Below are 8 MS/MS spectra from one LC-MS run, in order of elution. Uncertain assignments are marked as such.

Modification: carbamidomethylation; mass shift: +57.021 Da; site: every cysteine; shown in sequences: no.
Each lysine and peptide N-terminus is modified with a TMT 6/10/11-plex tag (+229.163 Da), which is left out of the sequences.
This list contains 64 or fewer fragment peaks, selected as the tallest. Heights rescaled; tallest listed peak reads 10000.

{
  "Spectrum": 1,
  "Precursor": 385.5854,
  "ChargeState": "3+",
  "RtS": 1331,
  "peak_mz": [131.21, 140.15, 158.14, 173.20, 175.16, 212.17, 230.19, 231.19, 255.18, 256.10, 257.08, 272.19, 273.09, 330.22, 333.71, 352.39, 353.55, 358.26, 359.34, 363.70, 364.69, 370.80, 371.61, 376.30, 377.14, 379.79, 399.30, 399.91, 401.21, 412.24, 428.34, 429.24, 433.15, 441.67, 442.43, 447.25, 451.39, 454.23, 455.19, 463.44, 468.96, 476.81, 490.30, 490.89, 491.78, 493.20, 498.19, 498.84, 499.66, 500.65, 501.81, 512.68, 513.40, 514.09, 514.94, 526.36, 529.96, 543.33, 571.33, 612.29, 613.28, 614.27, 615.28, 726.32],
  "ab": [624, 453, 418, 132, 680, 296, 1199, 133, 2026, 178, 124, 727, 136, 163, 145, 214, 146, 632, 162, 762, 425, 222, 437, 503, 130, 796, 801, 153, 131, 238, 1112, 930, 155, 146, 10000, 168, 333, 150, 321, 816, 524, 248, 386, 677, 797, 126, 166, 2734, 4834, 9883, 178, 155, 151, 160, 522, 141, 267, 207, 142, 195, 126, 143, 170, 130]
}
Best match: not identified

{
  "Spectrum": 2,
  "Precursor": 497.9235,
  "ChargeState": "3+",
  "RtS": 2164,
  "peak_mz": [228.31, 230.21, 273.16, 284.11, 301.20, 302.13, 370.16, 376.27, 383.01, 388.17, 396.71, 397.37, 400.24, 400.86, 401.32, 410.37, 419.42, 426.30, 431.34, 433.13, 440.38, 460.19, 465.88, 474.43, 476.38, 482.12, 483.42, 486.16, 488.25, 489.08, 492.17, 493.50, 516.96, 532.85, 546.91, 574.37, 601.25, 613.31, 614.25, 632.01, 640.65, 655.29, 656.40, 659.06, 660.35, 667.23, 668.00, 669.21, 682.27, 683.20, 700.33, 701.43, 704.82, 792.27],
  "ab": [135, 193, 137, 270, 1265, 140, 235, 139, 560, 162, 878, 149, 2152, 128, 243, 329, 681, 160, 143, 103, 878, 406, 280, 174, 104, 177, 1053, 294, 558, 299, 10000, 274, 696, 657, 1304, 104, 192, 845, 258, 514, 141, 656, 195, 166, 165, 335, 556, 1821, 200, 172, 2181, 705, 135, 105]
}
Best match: FDYHSNVPGAR, fair
Labelled peaks: 700.33 (y7) | 400.24 (y4) | 546.91 (b7++) | 396.71 (b4++) | 440.38 (b5++) | 613.31 (y6) | 701.43 (y7 13C) | 419.42 (y8++) | 655.29 (b3) | 488.25 (b6-H2O++) | 614.25 (y6 13C) | 656.40 (b3 13C)

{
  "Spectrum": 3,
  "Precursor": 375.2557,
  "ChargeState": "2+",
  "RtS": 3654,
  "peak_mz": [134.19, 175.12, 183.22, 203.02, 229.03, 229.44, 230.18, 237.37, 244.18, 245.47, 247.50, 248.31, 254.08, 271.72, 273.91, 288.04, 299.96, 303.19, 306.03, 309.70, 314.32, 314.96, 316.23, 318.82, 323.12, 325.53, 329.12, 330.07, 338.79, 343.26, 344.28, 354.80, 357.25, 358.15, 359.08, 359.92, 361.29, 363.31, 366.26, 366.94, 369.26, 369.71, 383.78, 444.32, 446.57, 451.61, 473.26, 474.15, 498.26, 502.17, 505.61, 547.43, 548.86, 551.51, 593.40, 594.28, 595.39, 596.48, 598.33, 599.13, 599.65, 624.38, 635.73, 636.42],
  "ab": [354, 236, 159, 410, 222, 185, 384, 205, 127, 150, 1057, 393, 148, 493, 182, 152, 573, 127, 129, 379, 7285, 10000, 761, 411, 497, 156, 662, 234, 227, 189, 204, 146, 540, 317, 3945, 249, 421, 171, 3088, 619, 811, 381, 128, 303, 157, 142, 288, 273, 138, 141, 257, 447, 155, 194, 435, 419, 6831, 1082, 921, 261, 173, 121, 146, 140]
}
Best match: not identified

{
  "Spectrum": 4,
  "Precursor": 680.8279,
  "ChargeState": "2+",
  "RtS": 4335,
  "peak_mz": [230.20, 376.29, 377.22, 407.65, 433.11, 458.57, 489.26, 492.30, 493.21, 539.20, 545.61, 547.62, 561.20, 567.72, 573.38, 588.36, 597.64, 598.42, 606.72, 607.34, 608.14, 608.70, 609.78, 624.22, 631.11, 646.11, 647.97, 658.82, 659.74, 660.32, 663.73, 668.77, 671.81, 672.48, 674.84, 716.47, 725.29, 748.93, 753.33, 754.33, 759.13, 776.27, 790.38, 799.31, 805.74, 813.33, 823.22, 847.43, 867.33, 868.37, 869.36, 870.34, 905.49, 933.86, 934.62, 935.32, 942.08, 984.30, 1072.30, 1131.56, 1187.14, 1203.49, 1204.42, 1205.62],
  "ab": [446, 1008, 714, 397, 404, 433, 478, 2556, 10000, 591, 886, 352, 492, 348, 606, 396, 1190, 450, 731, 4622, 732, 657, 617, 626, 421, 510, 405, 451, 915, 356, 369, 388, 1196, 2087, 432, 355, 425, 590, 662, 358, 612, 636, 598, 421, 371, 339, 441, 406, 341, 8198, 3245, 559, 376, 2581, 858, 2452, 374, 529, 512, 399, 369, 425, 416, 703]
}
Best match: no confident match

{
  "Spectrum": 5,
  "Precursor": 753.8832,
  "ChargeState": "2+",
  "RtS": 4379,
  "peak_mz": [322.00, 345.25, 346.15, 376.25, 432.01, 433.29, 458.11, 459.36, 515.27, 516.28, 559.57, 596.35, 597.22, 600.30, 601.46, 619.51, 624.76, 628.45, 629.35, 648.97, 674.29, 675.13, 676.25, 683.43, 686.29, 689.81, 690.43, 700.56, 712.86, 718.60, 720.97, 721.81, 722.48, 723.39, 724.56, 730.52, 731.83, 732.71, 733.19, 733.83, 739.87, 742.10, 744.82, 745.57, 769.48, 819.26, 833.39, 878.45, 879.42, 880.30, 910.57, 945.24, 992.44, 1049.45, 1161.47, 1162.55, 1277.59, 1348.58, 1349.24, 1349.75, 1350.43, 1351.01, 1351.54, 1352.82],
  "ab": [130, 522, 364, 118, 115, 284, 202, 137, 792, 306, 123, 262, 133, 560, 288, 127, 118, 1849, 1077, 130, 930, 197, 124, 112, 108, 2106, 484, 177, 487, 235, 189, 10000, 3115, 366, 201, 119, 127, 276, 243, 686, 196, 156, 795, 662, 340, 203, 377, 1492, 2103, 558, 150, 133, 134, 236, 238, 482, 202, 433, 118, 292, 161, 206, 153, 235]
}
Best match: DLTDYM(ox)M(ox)K, good
Mass error: +0.5 ppm
Intensity explained: 10%
Bonds covered: 3 of 7
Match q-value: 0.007
Order taken from the database: T3-D4, Y5-K8
Labelled peaks: 674.29 (b4) | 744.82 (precursor-H2O++) | 345.25 (b1) | 1162.55 (y7) | 833.39 (y4) | 1049.45 (y6) | 819.26 (b5-H2O) | 458.11 (b2) | 675.13 (b4 13C)

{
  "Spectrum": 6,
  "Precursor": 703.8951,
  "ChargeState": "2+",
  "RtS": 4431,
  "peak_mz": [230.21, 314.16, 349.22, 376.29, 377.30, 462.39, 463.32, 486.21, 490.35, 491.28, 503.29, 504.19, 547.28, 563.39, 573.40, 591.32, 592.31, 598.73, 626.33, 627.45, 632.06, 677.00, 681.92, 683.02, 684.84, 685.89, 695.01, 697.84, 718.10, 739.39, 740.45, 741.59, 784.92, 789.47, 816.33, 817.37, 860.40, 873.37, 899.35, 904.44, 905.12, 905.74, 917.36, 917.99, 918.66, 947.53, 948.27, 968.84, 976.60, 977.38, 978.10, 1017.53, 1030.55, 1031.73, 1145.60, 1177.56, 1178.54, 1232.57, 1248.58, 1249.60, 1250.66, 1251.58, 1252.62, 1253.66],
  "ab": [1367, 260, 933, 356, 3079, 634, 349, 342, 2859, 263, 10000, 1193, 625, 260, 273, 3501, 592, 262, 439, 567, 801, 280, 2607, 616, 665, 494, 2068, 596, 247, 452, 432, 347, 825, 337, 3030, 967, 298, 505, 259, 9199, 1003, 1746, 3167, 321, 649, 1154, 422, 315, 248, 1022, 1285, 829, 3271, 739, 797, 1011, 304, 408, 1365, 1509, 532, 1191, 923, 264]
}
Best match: FITPTDLQSR, firm
Mass error: -0.8 ppm
Intensity explained: 63%
Bonds covered: 8 of 9
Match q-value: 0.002
Order taken from the database: P4-T5
Labelled peaks: 503.29 (y4) | 904.44 (b6) | 591.32 (b3) | 1030.55 (y9) | 917.36 (y8) | 377.30 (b1) | 816.33 (y7) | 490.35 (b2) | 695.01 (precursor-H2O++) | 504.19 (y4 13C) | 817.37 (y7 13C) | 349.22 (a1) | 1017.53 (b7) | 1145.60 (b8) | 1031.73 (y9 13C) | 462.39 (a2) | 592.31 (b3 13C) | 1232.57 (b9) | 486.21 (y4-NH3) | 789.47 (b5) | 573.40 (b3-H2O) | 491.28 (b2 13C) | 563.39 (a3) | 899.35 (y8-H2O)

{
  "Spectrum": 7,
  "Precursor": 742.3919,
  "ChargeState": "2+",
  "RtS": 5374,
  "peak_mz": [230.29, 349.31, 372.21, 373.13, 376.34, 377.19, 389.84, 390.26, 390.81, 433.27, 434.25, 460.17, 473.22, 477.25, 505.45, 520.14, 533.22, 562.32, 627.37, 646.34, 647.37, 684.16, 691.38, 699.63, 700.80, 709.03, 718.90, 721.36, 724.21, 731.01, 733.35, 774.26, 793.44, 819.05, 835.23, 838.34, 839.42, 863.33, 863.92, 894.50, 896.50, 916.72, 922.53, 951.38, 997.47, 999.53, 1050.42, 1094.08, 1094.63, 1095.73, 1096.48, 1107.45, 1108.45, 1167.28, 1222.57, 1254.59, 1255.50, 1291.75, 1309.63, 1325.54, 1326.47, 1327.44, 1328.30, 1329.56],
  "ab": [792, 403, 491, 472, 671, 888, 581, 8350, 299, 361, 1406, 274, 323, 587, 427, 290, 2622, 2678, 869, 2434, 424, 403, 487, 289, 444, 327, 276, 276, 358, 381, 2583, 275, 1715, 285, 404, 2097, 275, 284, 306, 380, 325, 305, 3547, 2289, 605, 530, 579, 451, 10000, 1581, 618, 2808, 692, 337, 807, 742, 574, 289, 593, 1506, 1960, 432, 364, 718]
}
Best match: FGVIFEGDGASR, firm
Mass error: +1.5 ppm
Intensity explained: 72%
Bonds covered: 9 of 11
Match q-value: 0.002
Order taken from the database: G7-D8, G9-A10
Labelled peaks: 1094.63 (b8) | 390.26 (y4) | 922.53 (b6) | 1107.45 (y11) | 562.32 (y6) | 533.22 (b3) | 733.35 (precursor-H2O++) | 646.34 (b4) | 951.38 (y9) | 838.34 (y8) | 793.44 (b5) | 1095.73 (b8 13C) | 434.25 (b2) | 377.19 (b1) | 1222.57 (b10) | 1108.45 (y11 13C) | 1309.63 (b11) | 1050.42 (y10) | 372.21 (y4-H2O) | 691.38 (y7) | 647.37 (b4 13C) | 349.31 (a1) | 894.50 (a6) | 1291.75 (b11-H2O) | 839.42 (y8 13C)

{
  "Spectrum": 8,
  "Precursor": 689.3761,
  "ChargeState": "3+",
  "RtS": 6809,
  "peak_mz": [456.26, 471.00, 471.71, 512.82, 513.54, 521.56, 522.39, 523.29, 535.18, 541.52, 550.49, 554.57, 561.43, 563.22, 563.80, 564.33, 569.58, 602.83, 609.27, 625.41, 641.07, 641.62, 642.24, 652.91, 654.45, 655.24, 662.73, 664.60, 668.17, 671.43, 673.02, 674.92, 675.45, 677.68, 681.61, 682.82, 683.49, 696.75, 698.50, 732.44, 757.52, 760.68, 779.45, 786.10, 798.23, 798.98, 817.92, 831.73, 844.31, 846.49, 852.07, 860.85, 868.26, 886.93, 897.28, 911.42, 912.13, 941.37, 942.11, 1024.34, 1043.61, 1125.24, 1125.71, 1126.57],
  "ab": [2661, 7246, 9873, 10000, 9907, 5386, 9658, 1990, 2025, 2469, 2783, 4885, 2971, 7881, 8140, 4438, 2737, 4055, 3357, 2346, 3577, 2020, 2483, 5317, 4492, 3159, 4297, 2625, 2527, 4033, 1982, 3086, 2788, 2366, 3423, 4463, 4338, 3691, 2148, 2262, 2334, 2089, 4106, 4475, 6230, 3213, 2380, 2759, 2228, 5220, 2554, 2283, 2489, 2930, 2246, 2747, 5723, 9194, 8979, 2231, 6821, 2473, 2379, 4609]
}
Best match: YAYGNLLTPGDLLAEAR, fair
Labelled peaks: 471.71 (y9++) | 941.37 (y9) | 563.80 (b8++) | 846.49 (b14++) | 683.49 (precursor-H2O+++) | 911.42 (b6) | 1125.71 (b8) | 844.31 (y8)

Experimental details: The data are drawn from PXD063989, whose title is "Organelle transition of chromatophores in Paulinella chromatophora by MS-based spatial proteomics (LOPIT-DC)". The sample comes from Paulinella chromatophora. Bead-beating lysis, differential centrifugation into 10 fractions plus lysate; protein aggregation capture with trypsin digestion; TMT 11-plex labelling and pooling; 8 peptide fractions by BioSPE PepFrac tips; Orbitrap Fusion Lumos. Recorded for this sample: material: cells; channels: 10 differential centrifugation fractions plus whole cell lysate. Digested with trypsin. Measured on Orbitrap Fusion Lumos (CID). Expect fragment mass errors of up to 0.5 m/z.